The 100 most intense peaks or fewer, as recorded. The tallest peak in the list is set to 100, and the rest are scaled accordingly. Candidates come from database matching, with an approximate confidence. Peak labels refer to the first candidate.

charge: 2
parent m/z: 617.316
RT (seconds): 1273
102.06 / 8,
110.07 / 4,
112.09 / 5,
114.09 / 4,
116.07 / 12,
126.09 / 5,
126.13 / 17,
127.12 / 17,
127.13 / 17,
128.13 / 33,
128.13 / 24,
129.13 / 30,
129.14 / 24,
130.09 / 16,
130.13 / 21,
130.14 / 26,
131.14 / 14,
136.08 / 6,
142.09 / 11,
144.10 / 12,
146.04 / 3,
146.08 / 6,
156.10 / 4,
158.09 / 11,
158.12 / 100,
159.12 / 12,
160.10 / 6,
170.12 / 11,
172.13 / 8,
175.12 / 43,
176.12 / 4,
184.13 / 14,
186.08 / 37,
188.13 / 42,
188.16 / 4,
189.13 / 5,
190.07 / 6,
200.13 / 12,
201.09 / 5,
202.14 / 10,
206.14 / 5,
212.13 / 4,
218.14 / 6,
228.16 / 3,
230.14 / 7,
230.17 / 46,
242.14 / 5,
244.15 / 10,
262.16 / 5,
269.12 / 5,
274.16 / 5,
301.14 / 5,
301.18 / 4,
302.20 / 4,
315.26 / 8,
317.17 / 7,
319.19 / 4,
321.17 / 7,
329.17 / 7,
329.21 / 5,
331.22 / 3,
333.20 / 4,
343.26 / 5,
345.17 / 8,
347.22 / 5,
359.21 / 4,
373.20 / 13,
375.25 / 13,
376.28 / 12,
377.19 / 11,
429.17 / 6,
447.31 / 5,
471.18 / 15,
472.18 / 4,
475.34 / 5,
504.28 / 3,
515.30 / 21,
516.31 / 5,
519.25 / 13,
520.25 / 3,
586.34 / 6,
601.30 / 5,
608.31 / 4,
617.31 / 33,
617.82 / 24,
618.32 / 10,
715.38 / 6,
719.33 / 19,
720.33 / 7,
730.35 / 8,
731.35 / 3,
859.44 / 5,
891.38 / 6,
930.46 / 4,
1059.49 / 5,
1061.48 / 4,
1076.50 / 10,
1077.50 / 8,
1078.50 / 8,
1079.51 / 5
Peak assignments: 102.06: imm E, 112.09: imm R-NH3, 126.13: reporter ion, 127.12: reporter ion, 127.13: reporter ion, 128.13: reporter ion, 128.13: reporter ion, 129.13: reporter ion, 129.14: reporter ion, 130.13: reporter ion, 130.14: reporter ion, 131.14: reporter ion, 158.09: y1-NH3+, 175.12: y1+, 176.12: y1+ isotope, 230.17: tag ion, 315.26: a1+, 343.26: b1+, 515.30: b3+, 516.31: b3+ isotope, 519.25: y5+, 520.25: y5+ isotope, 586.34: b4+, 608.31: prec-H2O++, 617.31: prec++, 617.82: prec++ isotope, 618.32: prec++ 2nd isotope, 715.38: b5+, 719.33: y7+, 720.33: y7+ isotope, 859.44: b7+, 891.38: y9+, 930.46: b8+
Putative peptide: [+229.1629]-IGDAEGSAER
Est. probability: 0.99
Mods: a TMT 6/10/11-plex tag on the N-terminus
Matched intensity: 46%
Cleavages seen: 7 of 9
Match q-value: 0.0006
Protein match: F-box only protein 40 (Fbxo40, P62932)
Order not fixed by the main ion series: G2-D3, G6-S7

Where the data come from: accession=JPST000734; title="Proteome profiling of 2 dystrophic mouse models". Sample source (organism): Mus musculus. Conditions of this sample: strain: C57BL/6 background; material: tibialis anterior muscle; health: mixed: healthy and Duchenne muscular dystrophy models; multiplexed genotypes: wild type, mdx, mdx52 (3 mice each); fraction: IEF fraction 22. Enzyme used for proteolysis: trypsin. The mass spectrometer used was Q Exactive, with HCD as the fragmentation method.